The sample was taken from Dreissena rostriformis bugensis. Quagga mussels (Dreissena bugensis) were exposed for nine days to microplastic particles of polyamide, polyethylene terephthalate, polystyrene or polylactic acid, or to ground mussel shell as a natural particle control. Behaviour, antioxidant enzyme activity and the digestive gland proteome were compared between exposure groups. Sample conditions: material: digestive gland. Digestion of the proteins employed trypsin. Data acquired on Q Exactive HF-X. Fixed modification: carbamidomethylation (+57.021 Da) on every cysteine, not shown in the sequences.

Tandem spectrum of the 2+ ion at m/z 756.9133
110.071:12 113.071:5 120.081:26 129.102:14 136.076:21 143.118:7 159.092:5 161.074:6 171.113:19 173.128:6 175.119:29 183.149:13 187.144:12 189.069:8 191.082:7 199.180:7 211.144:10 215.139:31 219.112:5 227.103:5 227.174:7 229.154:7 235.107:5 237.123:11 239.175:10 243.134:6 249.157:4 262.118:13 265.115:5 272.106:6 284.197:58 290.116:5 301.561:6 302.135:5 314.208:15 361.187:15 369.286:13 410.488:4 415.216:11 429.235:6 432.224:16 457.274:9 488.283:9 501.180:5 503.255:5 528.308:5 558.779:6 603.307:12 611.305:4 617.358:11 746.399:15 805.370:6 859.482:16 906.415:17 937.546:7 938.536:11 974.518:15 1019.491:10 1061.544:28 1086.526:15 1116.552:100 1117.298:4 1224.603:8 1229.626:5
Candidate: IGLIPLTSDDVVDR
Confidence: confident
PTMs: none
Molecular formula: C66H113N17O23
Error: -4.9 ppm
Intensity explained: 35%
Cleavages seen: 9 of 13
Neutral mass: 1511.812 Da
Order not shown by the fragments: I1-G2, S8-D9, V11-D13
Fragment matches:
1116.552: y10
284.197: b3
175.119: y1
171.113: b2
906.415: y8
603.307: y5
1019.491: y9
488.283: y4
143.118: a2
805.370: y7
558.779: y10 2+
1229.626: y11